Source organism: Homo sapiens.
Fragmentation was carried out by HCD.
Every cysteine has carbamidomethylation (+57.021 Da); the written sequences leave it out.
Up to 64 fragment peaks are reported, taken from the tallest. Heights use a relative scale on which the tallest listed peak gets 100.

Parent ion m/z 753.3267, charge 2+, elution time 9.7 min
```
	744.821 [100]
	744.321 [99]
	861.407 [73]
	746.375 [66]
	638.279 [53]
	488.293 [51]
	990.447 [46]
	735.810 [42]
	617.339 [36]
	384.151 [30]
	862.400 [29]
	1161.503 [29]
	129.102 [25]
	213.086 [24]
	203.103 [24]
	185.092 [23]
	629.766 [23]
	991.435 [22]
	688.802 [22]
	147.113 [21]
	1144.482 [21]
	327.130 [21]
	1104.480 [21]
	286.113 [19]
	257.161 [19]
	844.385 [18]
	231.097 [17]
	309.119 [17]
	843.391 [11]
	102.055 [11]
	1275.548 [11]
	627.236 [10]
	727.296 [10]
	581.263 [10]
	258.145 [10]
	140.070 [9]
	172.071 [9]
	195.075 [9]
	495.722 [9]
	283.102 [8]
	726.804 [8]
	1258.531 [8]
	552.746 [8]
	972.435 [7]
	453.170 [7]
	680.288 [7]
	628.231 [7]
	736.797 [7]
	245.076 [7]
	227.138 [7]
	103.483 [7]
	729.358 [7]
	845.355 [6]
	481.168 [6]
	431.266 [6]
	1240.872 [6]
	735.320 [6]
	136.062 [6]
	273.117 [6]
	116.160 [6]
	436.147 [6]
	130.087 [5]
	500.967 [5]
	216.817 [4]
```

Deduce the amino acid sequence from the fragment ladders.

The precursor is at m/z 753.3267, its charge is 2+, and its neutral mass is 1504.639 Da.

The y series goes from the C-terminus, and its starting value is water plus a proton (19.018):
y1 147.113: +128.095 = K
y3 431.266: +284.153 = possibly Q + R
y4 488.293: +57.027 = G
y5 617.339: +129.046 = E
y6 746.375: +129.036 = E
y7 861.407: +115.032 = D
y8 990.447: +129.040 = E
y9 1104.480: +114.033 = N
y10 1161.503: +57.023 = G
y11 1275.548: +114.045 = N
The gap from the last y ion to the whole peptide (MH+) is 230.10, which corresponds to possibly E + T, or M + V

Reading, N- to C-terminus: [gap 230.10]NGNEDEEG[gap 284.153]K (unresolved stretches are given as masses).

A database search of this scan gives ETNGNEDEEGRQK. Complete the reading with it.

ET accounts for the 230.10 gap (calc. 230.090).
RQ accounts for the 284.153 gap (calc. 284.160).
The whole peptide comes to 1504.639 Da, against 1504.639 measured.

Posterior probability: 99%
Matched peaks: a1 (102.055), y1-H2O (129.102), y1-NH3 (130.087), y1 (147.113), int. NG (172.071), a2 (203.103), b2-H2O (213.086), b2 (231.097), int. ED (245.076), y2-H2O (257.161), y2-NH3 (258.145), int. TNG (273.117), int. NGN (286.113), b3-H2O (327.130), b4-H2O (384.151), y3 (431.266), y4 (488.293), y8++ (495.722), y9++ (552.746), y10++ (581.263), y5 (617.339), b6-H2O (627.236), b6-NH3 (628.231), y11-NH3++ (629.766), y11++ (638.279), y12-NH3++ (680.288), y12++ (688.802), y6-NH3 (729.358), prec-H2O++ (744.321), prec-NH3++ (744.821), y6 (746.375), y7-H2O (843.391), y7-NH3 (844.385), y7 (861.407), y8-H2O (972.435), y8 (990.447), y9 (1104.480), y10-NH3 (1144.482), y10 (1161.503), y11-NH3 (1258.531), y11 (1275.548)